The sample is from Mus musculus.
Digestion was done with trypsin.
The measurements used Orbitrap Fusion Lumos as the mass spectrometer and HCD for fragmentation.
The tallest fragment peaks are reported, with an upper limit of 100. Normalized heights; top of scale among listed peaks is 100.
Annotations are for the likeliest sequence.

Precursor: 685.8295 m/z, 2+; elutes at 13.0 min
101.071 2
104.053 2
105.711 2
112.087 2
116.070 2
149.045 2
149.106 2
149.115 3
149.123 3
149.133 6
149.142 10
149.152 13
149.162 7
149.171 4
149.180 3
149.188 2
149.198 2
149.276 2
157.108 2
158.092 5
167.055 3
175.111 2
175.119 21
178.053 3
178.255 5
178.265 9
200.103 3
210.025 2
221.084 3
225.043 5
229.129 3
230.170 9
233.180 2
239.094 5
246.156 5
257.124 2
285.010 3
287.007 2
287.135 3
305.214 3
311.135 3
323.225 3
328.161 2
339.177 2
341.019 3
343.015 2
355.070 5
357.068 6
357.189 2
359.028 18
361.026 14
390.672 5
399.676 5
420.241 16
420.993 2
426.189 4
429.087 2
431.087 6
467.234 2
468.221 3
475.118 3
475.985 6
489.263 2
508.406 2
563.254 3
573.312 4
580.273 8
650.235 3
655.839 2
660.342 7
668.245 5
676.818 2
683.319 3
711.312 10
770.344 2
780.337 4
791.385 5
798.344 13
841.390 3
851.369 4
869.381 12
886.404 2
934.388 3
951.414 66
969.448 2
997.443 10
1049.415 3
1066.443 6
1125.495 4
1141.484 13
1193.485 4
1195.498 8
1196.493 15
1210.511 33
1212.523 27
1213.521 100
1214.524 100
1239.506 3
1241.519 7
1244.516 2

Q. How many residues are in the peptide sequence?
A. Peptide length = 9 residues.

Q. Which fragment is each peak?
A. 175.119 [y1], 246.156 [y2], 573.312 [y5], 660.342 [y6], 791.385 [y7], 951.414 [y8], 420.241 [b1], 580.273 [b2], 711.312 [b3], 798.344 [b4], 869.381 [b5], 997.443 [b6], 1125.495 [b7], 157.108 [y1-H2O], 158.092 [y1-NH3], 229.129 [y2-NH3], 357.189 [y3-NH3], 934.388 [y8-NH3], 780.337 [b4-H2O], 851.369 [b5-H2O], 683.319 [a3], 841.390 [a5], 969.448 [a6], 676.818 [prec-H2O(2+)], 287.135 [internal SAQ], 328.161 [internal AQQ], 101.071 [immonium Q], 104.053 [immonium M], 112.087 [immonium R-NH3], 305.214 [whole tag]

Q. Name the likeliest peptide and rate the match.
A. [TMTpro]-DC[Carbamidomethyl]MSAQQAR
Certainty: near certain